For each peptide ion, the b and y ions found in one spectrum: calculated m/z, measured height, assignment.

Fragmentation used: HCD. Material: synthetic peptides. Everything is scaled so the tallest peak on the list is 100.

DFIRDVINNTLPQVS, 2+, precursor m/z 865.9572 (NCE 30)
mz 106.050; h 1; id y1
mz 205.118; h 3; id y2
mz 263.103; h 1; id b2
mz 333.177; h 5; id y3
mz 430.230; h 100; id y4
mz 430.237; h 100; id b7(2+)
mz 487.259; h 1; id b8(2+)
mz 532.288; h 3; id b4
mz 543.314; h 4; id y5
mz 544.280; h 2; id b9(2+)
mz 594.804; h 12; id b10(2+)
mz 647.315; h 3; id b5
mz 651.346; h 1; id b11(2+)
mz 699.872; h 1; id b12(2+)
mz 746.383; h 5; id b6
mz 813.436; h 2; id b14(2+)
mz 859.467; h 12; id b7
mz 973.510; h 6; id b8
mz 1087.553; h 4; id b9
mz 1188.601; h 16; id b10
mz 1301.685; h 88; id b11
mz 1355.728; h 1; id y12
mz 1526.796; h 2; id b13

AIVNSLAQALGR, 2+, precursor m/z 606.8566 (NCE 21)
mz 175.119; h 5; id y1
mz 185.128; h 51; id b2
mz 232.140; h 56; id y2
mz 284.197; h 33; id b3
mz 345.224; h 19; id y3
mz 398.240; h 14; id b4
mz 416.262; h 30; id y4
mz 465.262; h 10; id y9(2+)
mz 485.272; h 21; id b5
mz 514.796; h 91; id y10(2+)
mz 544.320; h 37; id y5
mz 571.338; h 5; id y11(2+)
mz 598.356; h 83; id b6
mz 615.357; h 100; id y6
mz 669.393; h 11; id b7
mz 728.441; h 40; id y7
mz 797.452; h 13; id b8
mz 815.473; h 45; id y8
mz 868.489; h 14; id b9
mz 929.516; h 89; id y9
mz 981.573; h 23; id b10
mz 1028.585; h 54; id y10
mz 1038.594; h 3; id b11

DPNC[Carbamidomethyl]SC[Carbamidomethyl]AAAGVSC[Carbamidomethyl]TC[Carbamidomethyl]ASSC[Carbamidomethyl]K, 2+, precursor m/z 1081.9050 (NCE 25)
mz 147.113; h 3; id y1
mz 213.087; h 3; id b2
mz 307.143; h 8; id y2
mz 327.130; h 3; id b3
mz 394.175; h 10; id y3
mz 481.208; h 17; id y4
mz 487.161; h 16; id b4
mz 552.245; h 11; id y5
mz 574.193; h 8; id b5
mz 712.275; h 14; id y6
mz 734.223; h 12; id b6
mz 795.312; h 2; id y15(2+)
mz 805.260; h 27; id b7
mz 813.323; h 11; id y7
mz 876.297; h 43; id b8
mz 918.844; h 10; id y17(2+)
mz 947.335; h 49; id b9
mz 973.354; h 21; id y8
mz 975.865; h 13; id y18(2+)
mz 1004.356; h 10; id b10
mz 1024.392; h 17; id y19(2+)
mz 1060.386; h 100; id y9
mz 1103.424; h 32; id b11
mz 1159.454; h 16; id y10
mz 1190.457; h 7; id b12
mz 1216.475; h 100; id y11
mz 1287.513; h 78; id y12
mz 1350.487; h 2; id b13
mz 1358.550; h 50; id y13
mz 1429.587; h 34; id y14
mz 1451.535; h 3; id b14
mz 1589.618; h 22; id y15
mz 1676.650; h 26; id y16
mz 1682.603; h 2; id b16
mz 1836.680; h 8; id y17
mz 1950.723; h 5; id y18

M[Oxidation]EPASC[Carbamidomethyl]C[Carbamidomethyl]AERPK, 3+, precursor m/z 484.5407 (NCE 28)
mz 147.113; h 1; id y1
mz 200.637; h 1; id y3(2+)
mz 244.166; h 3; id y2
mz 277.085; h 11; id b2
mz 380.692; h 1; id y6(2+)
mz 400.267; h 3; id y3
mz 445.175; h 1; id b4
mz 460.707; h 2; id y7(2+)
mz 504.223; h 8; id y8(2+)
mz 529.309; h 6; id y4
mz 539.742; h 7; id y9(2+)
mz 588.268; h 100; id y10(2+)
mz 600.346; h 7; id y5
mz 652.790; h 4; id y11(2+)
mz 760.377; h 5; id y6
mz 920.408; h 2; id y7
mz 1007.440; h 4; id y8
mz 1078.477; h 1; id y9

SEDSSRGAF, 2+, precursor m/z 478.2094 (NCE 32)
mz 166.086; h 12; id y1
mz 217.082; h 27; id b2
mz 237.123; h 1; id y2
mz 332.109; h 4; id b3
mz 419.141; h 1; id b4
mz 450.246; h 3; id y4
mz 537.278; h 10; id y5
mz 624.310; h 35; id y6
mz 662.274; h 1; id b6
mz 719.295; h 2; id b7
mz 739.337; h 100; id y7
mz 790.333; h 6; id b8
mz 868.380; h 4; id y8

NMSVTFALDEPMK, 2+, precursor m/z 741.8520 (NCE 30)
mz 147.113; h 25; id y1
mz 246.091; h 62; id b2
mz 333.123; h 20; id b3
mz 375.206; h 37; id y3
mz 504.249; h 18; id y4
mz 619.276; h 24; id y5
mz 732.360; h 28; id y6
mz 803.397; h 39; id y7
mz 950.465; h 41; id y8
mz 1051.513; h 100; id y9
mz 1150.581; h 31; id y10
mz 1237.613; h 68; id y11

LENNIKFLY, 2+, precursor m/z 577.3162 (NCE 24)
mz 182.081; h 98; id y1
mz 243.134; h 68; id b2
mz 295.165; h 29; id y2
mz 357.177; h 8; id b3
mz 430.237; h 12; id b7(2+)
mz 442.234; h 6; id y3
mz 456.253; h 9; id y7(2+)
mz 471.220; h 15; id b4
mz 486.779; h 20; id b8(2+)
mz 520.774; h 6; id y8(2+)
mz 570.329; h 43; id y4
mz 584.304; h 35; id b5
mz 683.413; h 16; id y5
mz 712.399; h 8; id b6
mz 797.456; h 15; id y6
mz 859.467; h 57; id b7
mz 911.499; h 100; id y7
mz 972.551; h 94; id b8
mz 1040.541; h 17; id y8

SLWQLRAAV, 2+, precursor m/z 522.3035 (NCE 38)
mz 118.086; h 8; id y1
mz 189.123; h 5; id y2
mz 201.123; h 13; id b2
mz 260.160; h 1; id y3
mz 387.203; h 3; id b3
mz 416.262; h 17; id y4
mz 422.245; h 1; id y7(2+)
mz 515.261; h 1; id b4
mz 529.346; h 58; id y5
mz 657.404; h 90; id y6
mz 784.446; h 4; id b6
mz 843.484; h 100; id y7
mz 855.484; h 2; id b7
mz 926.521; h 3; id b8
mz 956.568; h 1; id y8

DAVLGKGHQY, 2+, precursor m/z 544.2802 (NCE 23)
mz 182.081; h 10; id y1
mz 187.071; h 40; id b2
mz 286.140; h 95; id b3
mz 310.140; h 23; id y2
mz 345.172; h 2; id y6(2+)
mz 389.714; h 4; id b8(2+)
mz 399.224; h 20; id b4
mz 401.714; h 32; id y7(2+)
mz 447.199; h 3; id y3
mz 451.248; h 58; id y8(2+)
mz 453.743; h 95; id b9(2+)
mz 456.245; h 4; id b5
mz 486.767; h 19; id y9(2+)
mz 504.220; h 15; id y4
mz 584.340; h 3; id b6
mz 632.315; h 9; id y5
mz 689.337; h 100; id y6
mz 778.421; h 50; id b8
mz 802.421; h 96; id y7
mz 901.489; h 12; id y8

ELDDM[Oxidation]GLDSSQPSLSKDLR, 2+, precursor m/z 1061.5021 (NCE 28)
mz 175.119; h 7; id y1
mz 288.203; h 76; id y2
mz 403.230; h 7; id y3
mz 531.325; h 5; id y4
mz 618.357; h 20; id y5
mz 677.245; h 6; id b6
mz 790.329; h 5; id b7
mz 825.412; h 42; id y15(2+)
mz 882.925; h 39; id y16(2+)
mz 905.356; h 18; id b8
mz 915.526; h 100; id y8
mz 940.439; h 29; id y17(2+)
mz 1130.616; h 14; id y10
mz 1217.648; h 47; id y11
mz 1332.675; h 21; id y12

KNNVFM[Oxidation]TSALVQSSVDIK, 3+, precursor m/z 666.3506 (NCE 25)
mz 147.113; h 25; id y1
mz 260.197; h 19; id y2
mz 302.166; h 6; id b5(2+)
mz 375.224; h 15; id y3
mz 375.684; h 10; id b6(2+)
mz 388.711; h 13; id y7(2+)
mz 426.208; h 10; id b7(2+)
mz 438.245; h 19; id y8(2+)
mz 456.257; h 16; id b4
mz 469.724; h 7; id b8(2+)
mz 494.787; h 7; id y9(2+)
mz 505.242; h 22; id b9(2+)
mz 561.324; h 20; id y5
mz 561.784; h 25; id b10(2+)
mz 603.325; h 17; id b5
mz 611.318; h 22; id b11(2+)
mz 648.356; h 90; id y6
mz 776.415; h 100; id y7
mz 851.408; h 12; id b7
mz 869.427; h 18; id b16(2+)
mz 875.483; h 72; id y8
mz 988.567; h 36; id y9
mz 1009.477; h 55; id b9
mz 1059.604; h 23; id y10
mz 1122.561; h 41; id b10
mz 1221.630; h 10; id b11

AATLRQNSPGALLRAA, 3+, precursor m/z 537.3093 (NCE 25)
mz 143.081; h 27; id b2
mz 161.092; h 9; id y2
mz 244.129; h 5; id b3
mz 378.212; h 6; id b7(2+)
mz 384.740; h 87; id y8(2+)
mz 421.728; h 35; id b8(2+)
mz 428.256; h 8; id y9(2+)
mz 430.277; h 6; id y4
mz 470.254; h 4; id b9(2+)
mz 485.277; h 11; id y10(2+)
mz 627.357; h 14; id y12(2+)
mz 671.420; h 27; id y7
mz 683.899; h 16; id y13(2+)
mz 725.418; h 21; id b14(2+)
mz 734.423; h 100; id y14(2+)
mz 760.936; h 20; id b15(2+)
mz 768.473; h 81; id y8
mz 769.942; h 15; id y15(2+)
mz 842.448; h 27; id b8
mz 855.505; h 7; id y9

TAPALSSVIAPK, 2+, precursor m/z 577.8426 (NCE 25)
mz 147.113; h 1; id y1
mz 173.092; h 4; id b2
mz 244.166; h 3; id y2
mz 270.145; h 1; id b3
mz 315.203; h 2; id y3
mz 341.182; h 1; id b4
mz 407.755; h 1; id y8(2+)
mz 428.287; h 1; id y4
mz 454.266; h 1; id b5
mz 491.800; h 100; id y10(2+)
mz 527.319; h 1; id y11(2+)
mz 541.298; h 1; id b6
mz 614.387; h 1; id y6
mz 701.419; h 5; id y7
mz 814.503; h 5; id y8
mz 885.540; h 2; id y9
mz 982.593; h 6; id y10